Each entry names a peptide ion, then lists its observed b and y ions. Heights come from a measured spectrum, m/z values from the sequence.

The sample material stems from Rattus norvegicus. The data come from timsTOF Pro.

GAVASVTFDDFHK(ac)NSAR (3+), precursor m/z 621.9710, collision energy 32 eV
299.171 54 b4
386.203 55 b5
447.231 79 y4
451.236 59 y7^2
485.272 41 b6
508.749 58 y8^2
566.263 41 y9^2
586.320 69 b7
617.337 72 y5
639.797 100 y10^2
690.321 96 y11^2
733.388 8 b8
739.855 78 y12^2
754.395 22 y6
783.371 42 y13^2
809.878 41 b15^2
818.889 50 y14^2
901.464 70 y7
1016.491 6 y8
1131.518 46 y9

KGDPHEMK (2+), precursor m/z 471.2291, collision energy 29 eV
278.153 44 y2
301.151 46 b3
407.196 35 y3
535.262 61 b5
544.255 11 y4
641.308 90 y5
664.305 81 b6
756.334 20 y6
795.345 41 b7
813.356 100 y7

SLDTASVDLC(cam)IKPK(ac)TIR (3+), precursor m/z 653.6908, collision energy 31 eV
201.123 19 b2
316.150 36 b3
389.251 12 y3
417.198 19 b4
488.235 11 b5
559.356 12 y4
575.267 8 b6
585.855 27 y9^2
643.368 34 y10^2
656.409 14 y5
674.336 12 b7
692.903 32 y11^2
736.419 41 y12^2
771.937 39 y13^2
784.504 25 y6
822.461 49 y14^2
879.975 100 y15^2
897.588 11 y7
936.517 6 y16^2
1057.619 7 y8
1170.703 5 y9
1285.730 8 y10

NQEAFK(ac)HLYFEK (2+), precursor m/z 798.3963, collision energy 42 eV
243.109 71 b2
276.155 42 y2
372.151 46 b3
423.224 86 y3
443.188 49 b4
586.287 100 y4
590.257 28 b5
699.371 57 y5
760.362 25 b6
836.430 91 y6
897.421 19 b7
1006.536 42 y7
1010.505 21 b8
1153.604 36 y8
1173.569 14 b9
1224.641 36 y9
1320.637 12 b10
1353.684 16 y10
1449.680 4 b11

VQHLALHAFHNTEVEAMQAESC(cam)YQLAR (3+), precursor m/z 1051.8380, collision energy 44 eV
246.156 12 y2
359.240 47 y3
365.193 71 b3
487.299 71 y4
549.314 45 b5
577.815 100 b10^2
749.881 35 b13^2
810.393 56 y6
897.425 30 y7
899.455 81 b16^2
964.975 62 b17^2
1026.467 9 y8
1064.523 35 b19^2
1068.975 50 y18^2
1097.504 37 y9
1129.045 32 b20^2
1338.618 69 y23^2
1356.604 8 y11
1398.137 57 b24^2

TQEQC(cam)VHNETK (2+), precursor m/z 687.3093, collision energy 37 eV
230.114 54 b2
248.160 31 y2
359.156 32 b3
377.203 61 y3
487.215 36 b4
491.246 80 y4
628.305 67 y5
727.373 100 y6
746.314 20 b6
883.373 32 b7
887.404 44 y7
997.416 30 b8
1015.463 49 y8
1126.458 16 b9
1144.505 53 y9
1227.506 9 b10

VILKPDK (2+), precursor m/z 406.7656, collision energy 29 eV
262.140 13 y2
326.244 8 b3
359.193 100 y3
487.287 19 y4
600.372 31 y5
666.419 4 b6
713.456 17 y6

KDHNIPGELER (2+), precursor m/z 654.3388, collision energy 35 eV
381.188 92 b3
417.246 43 y3
495.231 32 b4
603.310 40 y5
608.315 62 b5
700.362 100 y6
813.446 52 y7
891.432 80 b8
927.489 42 y8
1133.559 36 b10
1179.575 49 y10

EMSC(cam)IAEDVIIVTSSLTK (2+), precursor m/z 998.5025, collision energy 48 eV
261.090 22 b2
348.122 36 b3
508.153 15 b4
535.309 47 y5
621.237 41 b5
636.356 57 y6
692.274 5 b6
735.425 63 y7
821.317 24 b7
848.509 100 y8
936.344 10 b8
961.593 48 y9
1035.412 18 b9
1060.661 23 y10
1148.496 18 b10
1175.688 40 y11
1304.731 36 y12
1375.768 31 y13
1488.852 12 y14

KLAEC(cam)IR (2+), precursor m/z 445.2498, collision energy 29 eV
242.186 5 b2
288.203 8 y2
442.266 2 b4
448.234 9 y3
577.276 21 y4
602.297 2 b5
648.313 100 y5
761.397 63 y6